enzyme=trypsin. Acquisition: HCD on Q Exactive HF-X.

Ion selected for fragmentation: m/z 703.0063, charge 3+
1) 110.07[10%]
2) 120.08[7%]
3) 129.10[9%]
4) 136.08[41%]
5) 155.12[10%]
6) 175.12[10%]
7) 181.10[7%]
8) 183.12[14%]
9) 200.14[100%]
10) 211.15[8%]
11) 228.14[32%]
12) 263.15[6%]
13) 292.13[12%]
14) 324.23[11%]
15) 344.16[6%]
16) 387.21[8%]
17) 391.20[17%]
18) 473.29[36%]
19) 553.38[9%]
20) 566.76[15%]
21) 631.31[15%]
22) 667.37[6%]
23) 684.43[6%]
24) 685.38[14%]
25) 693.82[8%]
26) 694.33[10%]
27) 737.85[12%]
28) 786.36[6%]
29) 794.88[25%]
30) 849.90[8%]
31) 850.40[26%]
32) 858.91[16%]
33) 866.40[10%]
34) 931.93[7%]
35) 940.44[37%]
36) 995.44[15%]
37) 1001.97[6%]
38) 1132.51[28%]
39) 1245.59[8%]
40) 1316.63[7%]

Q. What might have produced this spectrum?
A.
#1 NLYQNSAAIHENNWNYR (prob. 99%)

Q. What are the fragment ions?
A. 200.14 a(2), 136.08 Y immonium, 940.44 y(15)(2+), 228.14 b(2), 1132.51 y(8), 850.40 y(14)-17(2+), 794.88 y(13)(2+), 391.20 b(3), 858.91 y(14)(2+), 995.44 y(7), 566.76 y(8)(2+), 292.13 int. YQ, 737.85 y(12)(2+), 110.07 H immonium, 175.12 y(1), 866.40 y(6), 1245.59 y(9), 849.90 y(14)-18(2+), 1316.63 y(10), 931.93 y(15)-17(2+), 344.16 int. NSAA, 786.36 y(13)-17(2+)

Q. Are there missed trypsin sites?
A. Zero missed sites.

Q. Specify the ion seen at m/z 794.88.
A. Peak m/z 794.88 -> y(13)(2+): the last 13 residues (NSAAIHENNWNYR), charge 2+.